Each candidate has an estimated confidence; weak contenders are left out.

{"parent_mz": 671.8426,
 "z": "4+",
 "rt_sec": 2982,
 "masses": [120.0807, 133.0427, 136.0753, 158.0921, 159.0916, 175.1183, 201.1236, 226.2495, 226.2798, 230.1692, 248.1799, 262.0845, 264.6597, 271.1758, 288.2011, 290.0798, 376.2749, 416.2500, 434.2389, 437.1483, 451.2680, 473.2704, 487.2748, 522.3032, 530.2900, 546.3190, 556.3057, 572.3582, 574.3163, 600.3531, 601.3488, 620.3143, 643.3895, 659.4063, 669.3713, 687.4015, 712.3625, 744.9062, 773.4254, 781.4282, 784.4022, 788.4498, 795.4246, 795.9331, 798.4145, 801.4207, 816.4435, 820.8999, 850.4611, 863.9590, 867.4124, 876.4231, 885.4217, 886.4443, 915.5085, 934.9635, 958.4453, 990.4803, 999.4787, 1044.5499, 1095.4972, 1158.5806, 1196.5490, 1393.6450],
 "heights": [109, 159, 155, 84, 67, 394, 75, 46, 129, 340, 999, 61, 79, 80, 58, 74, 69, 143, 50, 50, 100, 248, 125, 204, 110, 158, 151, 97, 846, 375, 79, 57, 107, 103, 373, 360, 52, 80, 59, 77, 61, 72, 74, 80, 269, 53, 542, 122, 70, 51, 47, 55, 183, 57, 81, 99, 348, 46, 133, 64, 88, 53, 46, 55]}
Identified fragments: {"y1": 175.1183, "y5": 669.3713, "y7": 958.4453, "tag ion": 230.1692, "y6": 798.4145, "y4": 522.3032, "immonium C(cam)": 133.0427, "immonium Y": 136.0753, "b15-H2O^2+": 999.4787, "immonium F": 120.0807, "y3": 451.2680, "b14-H2O^2+": 934.9635, "y8": 1095.4972, "y1-NH3": 158.0921, "y2-NH3": 271.1758, "b11^2+": 744.9062, "b12^2+ iso1": 795.9331, "b12^2+": 795.4246, "immonium W": 159.0916, "y2": 288.2011, "y11-H2O": 1393.6450, "b13^2+": 863.9590, "internal C(+57.02)EF": 437.1483, "y3-NH3": 434.2389, "y9": 1196.5490}
Peptide candidates:
#1 TK(+229.16)WGTIEVENTTHC(+57.02)EFAYLR, 0.90
Modifications: a TMT 6/10/11-plex tag on K2 and carbamidomethylation on C14
Calculated mass: 2683.3267 Da
Intensity explained: 36%
Bonds covered: 9 of 19
Taxon: Homo sapiens
Precursor neutral mass: 2683.341 Da
Order taken from the database: T1-T11

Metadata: The biological material was derived from Homo sapiens. Conditions of this sample: strain: SaOS-2; material: osteosarcoma cells; tmt mix: MST4 overexpression and empty vector control, three replicates each. Proteins were proteolysed with trypsin. Acquired on Orbitrap Fusion with HCD.